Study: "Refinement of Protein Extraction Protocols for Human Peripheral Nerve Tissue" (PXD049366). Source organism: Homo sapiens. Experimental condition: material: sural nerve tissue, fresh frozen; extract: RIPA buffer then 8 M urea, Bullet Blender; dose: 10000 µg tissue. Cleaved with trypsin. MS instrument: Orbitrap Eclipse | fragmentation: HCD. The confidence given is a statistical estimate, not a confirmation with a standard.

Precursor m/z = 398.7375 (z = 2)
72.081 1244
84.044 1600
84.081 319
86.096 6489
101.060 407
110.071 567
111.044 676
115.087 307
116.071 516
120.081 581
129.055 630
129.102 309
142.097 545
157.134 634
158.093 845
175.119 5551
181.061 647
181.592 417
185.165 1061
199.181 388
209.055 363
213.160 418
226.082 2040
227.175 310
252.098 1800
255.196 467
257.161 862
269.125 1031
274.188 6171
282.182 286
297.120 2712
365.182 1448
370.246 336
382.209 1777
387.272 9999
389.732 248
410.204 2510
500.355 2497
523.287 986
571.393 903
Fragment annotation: 175.12 y1+ +R | 274.19 y2+ +V | 387.27 y3+ +L | 410.20 b4+ | 523.29 b5+ +L | 158.09 y1-NH3+ | 257.16 y2-NH3+ | 370.25 y3-NH3+ | 382.21 a4+ | 389.73 p-H2O++ | 185.17 int(LV-CO) | 213.16 int(LV) | 72.08 immonium V | 84.04 immonium Q-NH3 | 86.10 immonium L/I
Peptide call: QPSPLVR [weak, 60%]; alternatively none of these [weak, 40%]
Observed mass: 795.460 Da